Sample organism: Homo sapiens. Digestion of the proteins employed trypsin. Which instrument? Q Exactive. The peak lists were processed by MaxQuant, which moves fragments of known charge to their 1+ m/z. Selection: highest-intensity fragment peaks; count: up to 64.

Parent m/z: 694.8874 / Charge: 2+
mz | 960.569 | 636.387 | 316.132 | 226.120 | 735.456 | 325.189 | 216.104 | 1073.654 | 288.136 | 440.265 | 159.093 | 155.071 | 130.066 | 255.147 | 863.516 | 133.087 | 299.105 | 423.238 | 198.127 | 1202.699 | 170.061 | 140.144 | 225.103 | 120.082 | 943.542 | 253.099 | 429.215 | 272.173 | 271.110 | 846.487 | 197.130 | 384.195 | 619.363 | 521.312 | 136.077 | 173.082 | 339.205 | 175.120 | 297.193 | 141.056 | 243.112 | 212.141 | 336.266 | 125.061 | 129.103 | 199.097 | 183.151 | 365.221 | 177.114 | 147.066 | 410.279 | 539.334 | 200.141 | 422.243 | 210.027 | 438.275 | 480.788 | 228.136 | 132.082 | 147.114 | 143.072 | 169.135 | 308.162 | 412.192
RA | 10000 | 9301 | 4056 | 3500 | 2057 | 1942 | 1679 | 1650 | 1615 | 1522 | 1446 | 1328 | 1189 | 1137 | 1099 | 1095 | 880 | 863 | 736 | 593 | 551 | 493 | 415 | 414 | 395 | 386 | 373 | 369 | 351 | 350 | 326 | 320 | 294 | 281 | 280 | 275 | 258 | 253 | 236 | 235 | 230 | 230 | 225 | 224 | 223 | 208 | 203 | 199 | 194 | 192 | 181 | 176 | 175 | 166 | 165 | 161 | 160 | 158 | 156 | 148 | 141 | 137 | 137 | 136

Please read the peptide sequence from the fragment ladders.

The precursor is at m/z 694.8874, its charge is 2+, and its neutral mass is 1387.760 Da.

Take water plus a proton (19.018) as the start and read the y series from the C-terminus:
y1 175.120: +156.102 = R
y2 272.173: +97.053 = P
y4 440.265: +168.092 = a gap that may be A + P (this step gives no order)
y5 539.334: +99.069 = V
y6 636.387: +97.053 = P
y7 735.456: +99.069 = V
y8 863.516: +128.060 = Q
y9 960.569: +97.053 = P
y10 1073.654: +113.085 = L/I
y11 1202.699: +129.045 = E
The gap from the last y ion to the whole peptide (MH+) is 186.07, which corresponds to W

The b series is read from the N-terminus and starts from a proton (1.007):
b2 316.132: +315.125 = a gap that may be E + W (this step gives no order)
b3 429.215: +113.083 = L/I

Result: WELPQVPV[gap 168.092]PR, incomplete where a mass is shown. Read L as L or I.

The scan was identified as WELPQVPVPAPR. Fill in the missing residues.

PA accounts for the 168.092 gap (calc. 168.090).
Its calculated mass is 1387.761 Da, and the precursor gives 1387.760.

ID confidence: very strong
Assigned peaks: 159.09 = imm W; 169.14 = internal VP-CO; 175.12 = y(1)+; 197.13 = internal VP; 198.13 = internal PQ-CO; 200.14 = internal QV-CO; 226.12 = internal PQ; 228.14 = internal QV; 255.15 = y(2)-NH3+; 272.17 = y(2)+; 288.14 = a(2)+; 316.13 = b(2)+; 325.19 = internal PQV; 339.21 = internal LPQ; 365.22 = internal PVPA; 422.24 = internal PQVP; 423.24 = y(4)-NH3+; 429.22 = b(3)+; 438.28 = internal LPQV; 440.27 = y(4)+; 480.79 = y(9)++; 521.31 = internal PQVPV; 539.33 = y(5)+; 619.36 = y(6)-NH3+; 636.39 = y(6)+; 735.46 = y(7)+; 846.49 = y(8)-NH3+; 863.52 = y(8)+; 943.54 = y(9)-NH3+; 960.57 = y(9)+; 1073.65 = y(10)+; 1202.70 = y(11)+